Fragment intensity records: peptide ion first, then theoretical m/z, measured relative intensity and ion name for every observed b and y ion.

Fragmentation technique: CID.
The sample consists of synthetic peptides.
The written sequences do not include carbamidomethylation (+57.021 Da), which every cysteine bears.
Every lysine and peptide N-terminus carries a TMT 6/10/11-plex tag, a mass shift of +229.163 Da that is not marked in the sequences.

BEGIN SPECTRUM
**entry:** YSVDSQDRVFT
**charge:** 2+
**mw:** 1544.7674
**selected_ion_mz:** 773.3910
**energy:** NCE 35
mass  relative abundance  annotation
366.202  2  y3
393.234  3  b1
480.266  5  b2
484.228  2  y8^2+
522.303  23  y4
533.762  1  y9^2+
577.278  8  y10^2+
579.334  11  b3
590.793  18  b8^2+
637.330  9  y5
640.328  17  b9^2+
694.361  78  b4
713.862  100  b10^2+
781.393  2  b5
852.421  56  y7
909.452  5  b6
967.448  5  y8
1024.479  24  b7
1066.516  2  y9
1153.548  8  y10
END SPECTRUM

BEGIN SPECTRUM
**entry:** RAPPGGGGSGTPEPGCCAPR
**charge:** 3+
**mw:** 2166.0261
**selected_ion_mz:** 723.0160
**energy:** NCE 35
mass  relative abundance  annotation
272.172  3  y2
326.211  1  b4^2+
343.209  3  y3
386.271  5  b1
409.176  37  y7^2+
411.743  1  b7^2+
440.254  5  b8^2+
457.308  6  b2
483.770  8  b9^2+
503.239  8  y4
512.280  27  b10^2+
522.224  17  y9^2+
554.361  16  b3
562.804  100  b11^2+
572.747  3  y10^2+
601.258  1  y11^2+
611.331  2  b12^2+
644.774  1  y12^2+
651.414  2  b4
663.270  6  y5
673.285  1  y13^2+
675.852  60  b13^2+
701.796  8  y14^2+
708.435  24  b5
752.889  2  b15^2+
758.817  2  y16^2+
807.343  2  y17^2+
817.344  92  y7
822.478  1  b7
832.904  3  b16^2+
855.870  19  y18^2+
879.500  3  b8
891.388  1  y19^2+
912.920  6  b17^2+
946.387  6  y8
948.438  14  b18^2+
966.532  4  b9
996.965  2  b19^2+
1023.553  5  b10
1043.440  75  y9
1124.601  24  b11
1144.487  2  y10
1201.509  3  y11
1350.696  6  b13
END SPECTRUM

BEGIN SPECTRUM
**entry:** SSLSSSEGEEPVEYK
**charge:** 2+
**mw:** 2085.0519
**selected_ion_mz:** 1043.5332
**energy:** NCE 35
mass  relative abundance  annotation
317.202  5  b1
376.276  21  y1
404.234  10  b2
517.318  17  b3
539.339  36  y2
604.350  15  b4
668.382  23  y3
691.382  16  b5
741.862  1  y11^2+
767.450  3  y4
778.414  12  b6
864.503  100  y5
907.457  50  b7
964.478  13  b8
993.545  27  y6
1093.521  47  b9
1122.588  6  y7
1179.609  56  y8
1222.564  80  b10
1308.652  11  y9
1319.616  3  b11
1395.684  16  y10
1418.685  16  b12
1482.716  20  y11
1547.727  28  b13
1569.748  17  y12
1682.832  6  y13
1710.791  9  b14
1769.864  5  y14
END SPECTRUM

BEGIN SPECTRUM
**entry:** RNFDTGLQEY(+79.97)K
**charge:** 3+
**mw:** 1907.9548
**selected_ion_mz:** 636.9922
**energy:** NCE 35
mass  relative abundance  annotation
193.639  1  b1^2+
250.661  5  b2^2+
310.156  5  y2^2+
324.195  3  b3^2+
374.678  2  y3^2+
376.276  13  y1
381.708  100  b4^2+
386.271  2  b1
432.232  7  b5^2+
438.707  5  y4^2+
460.743  20  b6^2+
495.249  2  y5^2+
500.314  2  b2
517.285  29  b7^2+
574.284  2  y7^2+
581.314  47  b8^2+
619.305  30  y2
645.836  13  b9^2+
647.383  4  b3
748.348  7  y3
762.410  9  b4
767.350  8  b10^2+
863.457  2  b5
876.407  12  y4
920.479  5  b6
989.491  4  y5
1033.563  9  b7
1046.512  5  y6
1147.560  21  y7
1161.621  2  b8
1262.587  1  y8
END SPECTRUM

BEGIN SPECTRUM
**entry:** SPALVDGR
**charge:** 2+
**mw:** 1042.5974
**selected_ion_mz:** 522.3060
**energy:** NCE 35
mass  relative abundance  annotation
175.119  4  y1
232.140  61  y2
317.202  12  b1
347.167  3  y3
446.236  2  y4
485.292  5  b3
559.320  1  y5
598.376  10  b4
630.357  2  y6
697.445  13  b5
727.410  17  y7
812.472  100  b6
869.493  4  b7
END SPECTRUM

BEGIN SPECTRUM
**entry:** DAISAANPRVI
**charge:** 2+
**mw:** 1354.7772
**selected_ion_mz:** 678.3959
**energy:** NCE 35
mass  relative abundance  annotation
231.170  2  y2
335.206  2  y6^2+
345.197  54  b1
370.724  3  y7^2+
387.271  4  y3
416.234  47  b2
484.324  35  y4
506.301  2  y10^2+
529.318  47  b3
563.314  79  b9^2+
598.367  41  y5
612.849  29  b10^2+
616.350  27  b4
687.387  21  b5
740.441  21  y7
758.425  40  b6
827.473  78  y8
872.468  100  b7
940.557  43  y9
969.520  3  b8
1011.595  55  y10
1125.621  2  b9
END SPECTRUM

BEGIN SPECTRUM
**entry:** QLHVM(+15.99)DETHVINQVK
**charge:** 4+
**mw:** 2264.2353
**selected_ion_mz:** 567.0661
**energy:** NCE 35
mass  relative abundance  annotation
302.205  2  y3^2+
304.690  9  b3^2+
354.224  4  b4^2+
356.224  2  y7^3+
358.229  2  b1
359.226  8  y4^2+
376.276  76  y1
415.768  8  y5^2+
427.741  3  b5^2+
446.222  100  b9^3+
465.303  6  y6^2+
471.313  6  b2
475.344  55  y2
479.245  98  b10^3+
485.255  7  b6^2+
516.940  47  b11^3+
520.275  2  y11^3+
533.832  11  y7^2+
549.776  25  b7^2+
553.298  10  y12^3+
554.954  65  b12^3+
584.356  4  y8^2+
597.640  96  b13^3+
600.300  13  b8^2+
603.403  26  y3
608.372  13  b3
630.663  34  b14^3+
636.679  3  y14^3+
648.877  2  y9^2+
668.829  91  b9^2+
706.391  4  y10^2+
707.440  2  b4
717.446  67  y4
718.364  81  b10^2+
774.906  27  b11^2+
779.908  9  y11^2+
829.443  4  y12^2+
830.530  15  y5
831.927  11  b12^2+
895.956  10  b13^2+
929.598  1  y6
1199.593  2  b8
END SPECTRUM